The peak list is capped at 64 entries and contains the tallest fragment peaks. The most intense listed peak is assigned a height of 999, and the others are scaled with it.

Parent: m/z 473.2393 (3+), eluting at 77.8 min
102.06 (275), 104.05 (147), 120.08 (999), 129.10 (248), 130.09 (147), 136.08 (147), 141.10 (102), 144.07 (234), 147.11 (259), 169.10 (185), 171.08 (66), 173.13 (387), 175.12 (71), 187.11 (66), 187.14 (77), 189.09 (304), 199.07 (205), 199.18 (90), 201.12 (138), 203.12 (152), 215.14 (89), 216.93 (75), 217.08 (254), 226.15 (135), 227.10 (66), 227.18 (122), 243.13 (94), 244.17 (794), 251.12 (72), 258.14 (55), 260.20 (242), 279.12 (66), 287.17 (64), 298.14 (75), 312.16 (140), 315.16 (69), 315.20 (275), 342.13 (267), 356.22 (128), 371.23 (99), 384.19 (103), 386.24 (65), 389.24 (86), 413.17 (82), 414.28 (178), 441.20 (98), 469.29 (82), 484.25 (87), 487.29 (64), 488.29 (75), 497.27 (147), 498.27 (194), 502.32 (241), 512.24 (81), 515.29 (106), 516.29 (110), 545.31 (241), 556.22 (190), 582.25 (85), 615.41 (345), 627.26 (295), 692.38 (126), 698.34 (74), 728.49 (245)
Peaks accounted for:
| m/z | ion |
|---|---|
| 102.06 | imm(E) |
| 104.05 | imm(M) |
| 120.08 | imm(F) |
| 129.10 | y1-H2O |
| 130.09 | y1-NH3 |
| 141.10 | a2 |
| 147.11 | y1 |
| 169.10 | b2 |
| 226.15 | y2-H2O |
| 244.17 | y2 |
| 298.14 | b3 |
| 315.20 | y3 |
| 342.13 | internal PED |
| 413.17 | b4 |
| 414.28 | y4 |
| 441.20 | internal PEDV |
| 512.24 | b5 |
| 545.31 | y5 |
| 556.22 | internal PEDVD |
| 627.26 | b6 |
| 692.38 | y6 |
Suggested sequence: APEDVDVFMVAPK, almost certain, 99%
PTMs: none | Chemical formula: C64H100N14O20S | Calculated monoisotopic mass: 1416.6959 Da | Explained intensity: 48% | Cleavages seen: 11 of 12 | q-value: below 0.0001 | Protein match: Ketol-acid reductoisomerase (NADP(+)) (ilvC, Q8DW43) | Location: 119-131 | Order not fixed by the main ion series: A1-P2

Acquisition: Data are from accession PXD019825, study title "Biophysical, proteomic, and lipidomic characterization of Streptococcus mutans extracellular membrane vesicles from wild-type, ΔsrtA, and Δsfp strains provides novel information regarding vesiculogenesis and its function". The sample was sourced from Streptococcus mutans serotype C. Recorded for this sample: material: cytoplasmic membrane; medium: Terleckyj defined medium; genotype: srtA deletion. Proteolysis: trypsin. Data acquired on Q Exactive HF.